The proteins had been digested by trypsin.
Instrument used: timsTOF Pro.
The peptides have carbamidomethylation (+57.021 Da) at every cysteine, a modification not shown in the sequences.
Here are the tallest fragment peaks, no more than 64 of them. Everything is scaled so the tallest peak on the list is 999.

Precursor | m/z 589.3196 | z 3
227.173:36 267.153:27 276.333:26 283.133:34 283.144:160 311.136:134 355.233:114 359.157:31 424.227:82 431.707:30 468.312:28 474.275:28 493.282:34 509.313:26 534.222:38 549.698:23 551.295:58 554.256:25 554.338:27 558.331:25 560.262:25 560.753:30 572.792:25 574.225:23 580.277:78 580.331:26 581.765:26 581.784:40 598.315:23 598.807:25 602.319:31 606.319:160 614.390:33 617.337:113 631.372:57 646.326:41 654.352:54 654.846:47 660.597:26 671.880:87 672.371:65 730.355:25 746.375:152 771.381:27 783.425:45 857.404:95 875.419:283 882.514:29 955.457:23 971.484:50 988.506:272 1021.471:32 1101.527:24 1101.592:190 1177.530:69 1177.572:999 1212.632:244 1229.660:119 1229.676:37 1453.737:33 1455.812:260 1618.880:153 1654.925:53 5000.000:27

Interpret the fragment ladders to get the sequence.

Taking the precursor at m/z 589.3196 with its charge of 3+, we get a neutral mass of 1764.937 Da.

Beginning at water plus a proton (19.018), read the y ions from the C-terminus:
y ion 617.337: +598.319 = residues left unassigned
y ion 746.375: +129.038 = E
y ion 875.419: +129.044 = E
y ion 988.506: +113.087 = L/I
y ion 1101.592: +113.086 = L/I
y ion 1229.660: +128.068 = Q
y ion 1455.812: +226.152 = possibly L/I + L/I
y ion 1618.880: +163.068 = Y
From the final y ion to the whole peptide (MH+): 147.06 = F

b ladder, read from the N-terminal end, beginning with a proton (1.007):
b2 311.136: +310.129 = a gap that fits F + Y (order open)
b3 424.227: +113.091 = L/I

The complement of y 1229.660 lies 113.06 from b 424.227: L/I

What the steps support is FYLLQLLEE(598.319 Da); they leave the rest open. L is written for L/I.

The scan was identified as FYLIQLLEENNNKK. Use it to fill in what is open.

- NNNKK: calculated 598.319, observed 598.319
Whole peptide: calculated 1764.941 Da, measured 1764.937.

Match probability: 0.99
Explained peaks: {"283.144": "a2", "311.136": "b2", "355.233": "internal-LIQ", "424.227": "b3", "551.295": "y9^2+", "606.319": "y10-H2O^2+", "617.337": "y5", "671.880": "y11^2+", "746.375": "y6", "857.404": "y7-H2O", "875.419": "y7", "971.484": "y8-NH3", "988.506": "y8", "1101.592": "y9", "1212.632": "y10-NH3", "1229.660": "y10", "1455.812": "y12", "1618.880": "y13"}